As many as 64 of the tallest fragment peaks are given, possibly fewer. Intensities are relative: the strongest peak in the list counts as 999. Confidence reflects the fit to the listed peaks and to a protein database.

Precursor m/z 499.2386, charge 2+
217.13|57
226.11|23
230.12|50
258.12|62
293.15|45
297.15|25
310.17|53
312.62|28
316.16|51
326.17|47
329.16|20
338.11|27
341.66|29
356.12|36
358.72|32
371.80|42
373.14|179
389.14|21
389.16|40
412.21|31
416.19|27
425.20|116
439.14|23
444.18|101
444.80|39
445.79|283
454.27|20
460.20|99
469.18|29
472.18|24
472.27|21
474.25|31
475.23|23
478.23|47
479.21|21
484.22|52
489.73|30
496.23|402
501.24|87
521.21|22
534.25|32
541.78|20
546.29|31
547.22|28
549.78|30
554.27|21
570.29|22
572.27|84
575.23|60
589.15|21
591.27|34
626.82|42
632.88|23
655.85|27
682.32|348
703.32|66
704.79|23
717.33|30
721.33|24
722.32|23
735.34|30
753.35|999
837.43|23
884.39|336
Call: IMAWADKY 99%
Elemental formula: C47H68N10O12S | Calculated mass: 996.4739 Da | Error: -11.3 ppm | Explained intensity: 63% | Cleavage: one end was not made by the enzyme | Residues the ladder does not order: K7-Y8
Fragment ions:
217.13|57 [a2]
226.11|23 [unassigned]
230.12|50 [internal AW-CO]
258.12|62 [internal AW]
293.15|45 [y2-NH3]
297.15|25 [unassigned]
310.17|53 [y2]
312.62|28 [unassigned]
316.16|51 [b3]
326.17|47 [unassigned]
329.16|20 [internal AWA]
338.11|27 [unassigned]
341.66|29 [y5²⁺]
356.12|36 [unassigned]
358.72|32 [unassigned]
371.80|42 [unassigned]
373.14|179 [unassigned]
389.14|21 [unassigned]
389.16|40 [internal MAW]
412.21|31 [unassigned]
416.19|27 [unassigned]
425.20|116 [y3]
439.14|23 [unassigned]
444.18|101 [internal AWAD]
444.80|39 [unassigned]
445.79|283 [unassigned]
454.27|20 [unassigned]
460.20|99 [internal MAWA]
469.18|29 [unassigned]
472.18|24 [unassigned]
472.27|21 [unassigned]
474.25|31 [unassigned]
475.23|23 [unassigned]
478.23|47 [y4-H2O]
479.21|21 [y4-NH3]
484.22|52 [unassigned]
489.73|30 [unassigned]
496.23|402 [y4]
501.24|87 [internal WADK]
521.21|22 [unassigned]
534.25|32 [unassigned]
541.78|20 [unassigned]
546.29|31 [unassigned]
547.22|28 [unassigned]
549.78|30 [unassigned]
554.27|21 [unassigned]
570.29|22 [unassigned]
572.27|84 [unassigned]
575.23|60 [unassigned]
589.15|21 [unassigned]
591.27|34 [unassigned]
626.82|42 [unassigned]
632.88|23 [unassigned]
655.85|27 [unassigned]
682.32|348 [y5]
703.32|66 [unassigned]
704.79|23 [unassigned]
717.33|30 [unassigned]
721.33|24 [unassigned]
722.32|23 [unassigned]
735.34|30 [y6-H2O]
753.35|999 [y6]
837.43|23 [unassigned]
884.39|336 [y7]

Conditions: Digestion was done with trypsin.